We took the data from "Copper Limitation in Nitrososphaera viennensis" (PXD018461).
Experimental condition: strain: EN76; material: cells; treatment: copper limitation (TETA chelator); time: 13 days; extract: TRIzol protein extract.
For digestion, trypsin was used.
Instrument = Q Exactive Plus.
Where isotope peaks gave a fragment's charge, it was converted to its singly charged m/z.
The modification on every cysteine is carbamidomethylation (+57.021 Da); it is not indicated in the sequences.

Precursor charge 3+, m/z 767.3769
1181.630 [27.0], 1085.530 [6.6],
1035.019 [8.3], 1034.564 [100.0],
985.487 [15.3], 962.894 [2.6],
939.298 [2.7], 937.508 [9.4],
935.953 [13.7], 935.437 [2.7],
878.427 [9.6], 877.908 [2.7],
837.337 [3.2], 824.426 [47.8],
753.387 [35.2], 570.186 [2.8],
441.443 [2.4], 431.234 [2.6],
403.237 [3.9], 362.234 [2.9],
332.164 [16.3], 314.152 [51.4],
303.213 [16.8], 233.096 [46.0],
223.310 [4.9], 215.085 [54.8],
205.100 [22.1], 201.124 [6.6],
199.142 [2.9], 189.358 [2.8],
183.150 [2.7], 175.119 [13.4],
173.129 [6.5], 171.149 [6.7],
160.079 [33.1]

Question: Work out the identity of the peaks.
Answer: y1 (175.119), y2 (303.213), y6 (753.387), y7 (824.426), y8 (937.508), y9 (1034.564), y10 (1181.630), b2 (233.096), b3 (332.164), b4 (431.234), b2-H2O (215.085), b3-H2O (314.152), a2 (205.100), a4 (403.237), VV-CO internal (171.149), TV-CO internal (173.129), VV internal (199.142), TV internal (201.124)

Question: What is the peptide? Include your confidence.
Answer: MTVVDGNNCKFPIAGTYEKR, almost certain

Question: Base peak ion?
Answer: m/z: 1034.564 | Ion: y9 | Description: the last 9 residues (PIAGTYEKR), charge 1+

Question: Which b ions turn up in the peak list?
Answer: b2, b3 and b4.

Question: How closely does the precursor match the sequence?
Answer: Calculated m/z 767.3769 implies an error of 0.0 ppm.